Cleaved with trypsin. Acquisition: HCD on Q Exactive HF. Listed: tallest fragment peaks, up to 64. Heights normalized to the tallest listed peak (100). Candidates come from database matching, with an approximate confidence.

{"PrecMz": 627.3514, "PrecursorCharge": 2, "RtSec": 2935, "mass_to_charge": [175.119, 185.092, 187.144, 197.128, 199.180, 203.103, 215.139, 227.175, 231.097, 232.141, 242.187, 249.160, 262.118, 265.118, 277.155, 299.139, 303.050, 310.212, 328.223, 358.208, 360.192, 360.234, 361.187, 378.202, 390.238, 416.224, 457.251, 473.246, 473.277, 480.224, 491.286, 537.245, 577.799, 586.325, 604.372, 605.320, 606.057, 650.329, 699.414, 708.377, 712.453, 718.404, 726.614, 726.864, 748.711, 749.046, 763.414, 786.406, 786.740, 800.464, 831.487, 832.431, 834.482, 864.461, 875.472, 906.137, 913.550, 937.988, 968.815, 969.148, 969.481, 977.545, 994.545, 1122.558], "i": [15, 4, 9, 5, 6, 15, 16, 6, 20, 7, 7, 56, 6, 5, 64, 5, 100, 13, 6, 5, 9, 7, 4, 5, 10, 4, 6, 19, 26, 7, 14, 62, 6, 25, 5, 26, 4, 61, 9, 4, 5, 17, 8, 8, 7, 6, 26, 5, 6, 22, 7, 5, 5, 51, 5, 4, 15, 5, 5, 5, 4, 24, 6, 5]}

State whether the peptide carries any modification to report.
Yes. Modification entry: oxidation on M9.

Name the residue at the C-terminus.
Residue: arginine (R).

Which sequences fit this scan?
LYITILGSM[+15.9949]AR (99%)

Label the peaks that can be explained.
y1 = 175.119, internal IT-CO = 187.144, internal IT-H2O = 197.128, internal IL-CO = 199.180, internal IT = 215.139, internal IL = 227.175, a2 = 249.160, b2 = 277.155, internal ITI-H2O = 310.212, internal ITI = 328.223, internal YIT-H2O = 360.192, internal YIT = 378.202, b3 = 390.238, y4-CH4SO = 416.224, y5-CH4SO = 473.246, b4-H2O = 473.277, y4 = 480.224, b4 = 491.286, y5 = 537.245, b5 = 604.372, y6 = 650.329, y7-CH4SO = 699.414, y7 = 763.414, y8-CH4SO = 800.464, y8 = 864.461, y9-CH4SO = 913.550, y9 = 977.545

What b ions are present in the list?
b2, b3, b4 and b5.